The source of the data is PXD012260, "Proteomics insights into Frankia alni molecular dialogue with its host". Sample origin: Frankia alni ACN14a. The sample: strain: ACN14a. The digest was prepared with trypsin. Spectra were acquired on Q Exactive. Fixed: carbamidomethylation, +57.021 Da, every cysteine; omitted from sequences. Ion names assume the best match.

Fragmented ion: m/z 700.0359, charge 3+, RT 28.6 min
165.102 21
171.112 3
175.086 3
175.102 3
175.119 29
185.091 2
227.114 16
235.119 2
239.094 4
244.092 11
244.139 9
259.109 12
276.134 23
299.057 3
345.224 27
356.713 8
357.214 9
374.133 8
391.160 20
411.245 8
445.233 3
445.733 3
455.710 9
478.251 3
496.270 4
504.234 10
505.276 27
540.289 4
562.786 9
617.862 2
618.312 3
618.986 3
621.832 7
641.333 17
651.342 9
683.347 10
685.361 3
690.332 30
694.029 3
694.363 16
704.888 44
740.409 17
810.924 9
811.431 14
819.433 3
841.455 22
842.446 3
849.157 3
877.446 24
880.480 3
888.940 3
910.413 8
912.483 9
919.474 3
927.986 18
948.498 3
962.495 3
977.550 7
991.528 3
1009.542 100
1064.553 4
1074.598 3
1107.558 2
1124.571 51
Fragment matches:
  175.12 y(1) +R
  345.22 y(3) +GL
  704.89 y(13)^2
  810.92 y(15)^2 +PD
  927.99 y(17)^2 +PH
  244.14 b(2) +SR
  478.25 b(4) +PH
  690.33 b(6) +PD
  910.41 b(8) +YG
  455.71 b(8)^2
  504.23 b(9)^2 +P
  877.45 b(16)^2
  962.50 b(18)^2 +GL
  977.55 y(9)-NH3
  1074.60 y(10)-NH3
  919.47 y(17)-NH3^2
  227.11 b(2)-NH3
  694.03 precursor-H2O^3
  694.36 precursor-NH3^3
  244.09 int ADG
  811.43 y(15)^2 M+1
Candidates:
  SRPHPDYGPPPPLRADGLR	strong
Mods: none
Formula: C93H144N30O26
Error: -0.4 ppm
Explained intensity: 39%
Bonds covered: 7 of 18
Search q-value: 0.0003
Protein: Ribonuclease J (rnj, Q0RDU7)
Protein positions: 2-20
Precursor neutral mass: 2097.086 Da
Probably mixed in: FQDPATVTEHVR (2+, m/z 700.35): b(2) 276.13, b(3) 391.16, y(3) 411.25, y(4) 540.29, y(5) 641.33, y(6) 740.41, y(7) 841.46, y(8) 912.48, y(9) 1009.54, y(10) 1124.57